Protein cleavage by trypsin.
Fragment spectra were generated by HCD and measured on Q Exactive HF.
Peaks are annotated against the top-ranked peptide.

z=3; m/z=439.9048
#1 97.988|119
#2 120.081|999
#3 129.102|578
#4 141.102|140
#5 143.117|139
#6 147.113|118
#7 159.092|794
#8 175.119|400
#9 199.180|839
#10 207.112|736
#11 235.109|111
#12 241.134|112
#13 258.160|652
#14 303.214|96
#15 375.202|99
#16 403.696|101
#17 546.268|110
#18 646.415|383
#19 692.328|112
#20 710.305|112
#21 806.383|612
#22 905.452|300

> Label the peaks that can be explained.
{"159.092": "W immonium", "175.119": "y1+", "199.180": "a2+", "303.214": "y2+", "403.696": "y6++", "546.268": "y8++", "806.383": "y6+", "905.452": "y7+"}

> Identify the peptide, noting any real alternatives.
LLWVNEMEKR (confident, 99%)